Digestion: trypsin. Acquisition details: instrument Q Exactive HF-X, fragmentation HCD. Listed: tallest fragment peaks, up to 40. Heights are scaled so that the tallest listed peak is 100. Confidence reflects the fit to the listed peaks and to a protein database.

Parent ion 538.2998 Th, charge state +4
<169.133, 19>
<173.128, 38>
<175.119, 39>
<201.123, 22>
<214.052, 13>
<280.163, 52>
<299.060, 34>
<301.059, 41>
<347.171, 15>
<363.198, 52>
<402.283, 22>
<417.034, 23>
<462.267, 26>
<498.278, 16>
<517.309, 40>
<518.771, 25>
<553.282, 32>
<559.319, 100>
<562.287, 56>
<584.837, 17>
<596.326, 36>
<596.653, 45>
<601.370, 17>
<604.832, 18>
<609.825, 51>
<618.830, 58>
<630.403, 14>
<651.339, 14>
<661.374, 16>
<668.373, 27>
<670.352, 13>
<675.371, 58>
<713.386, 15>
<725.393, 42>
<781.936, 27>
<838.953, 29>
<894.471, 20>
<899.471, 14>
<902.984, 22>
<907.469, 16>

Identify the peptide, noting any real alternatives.
MLVRENGVHSLIIEPVTSR
Assignment confidence: 0.99
Alternative assignments: -

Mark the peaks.
559.319 -> y5, 618.830 -> b11(2+), 675.371 -> b12(2+), 562.287 -> b10(2+), 363.198 -> y3, 280.163 -> y5(2+), 609.825 -> b11-18(2+), 175.119 -> y1, 173.128 -> int. SL-28, 553.282 -> b10-18(2+), 462.267 -> y4, 518.771 -> b9(2+), 201.123 -> int. SL, 899.471 -> b8, 670.352 -> y6-18

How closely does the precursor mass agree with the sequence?
The m/z should be 538.2992 in theory, so the error is +1.1 ppm.

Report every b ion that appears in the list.
b8, b9, b10, b11 and b12.

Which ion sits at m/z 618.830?
Assignment for m/z 618.830: b11(2+), i.e. the first 11 residues (MLVRENGVHSL), charge 2+.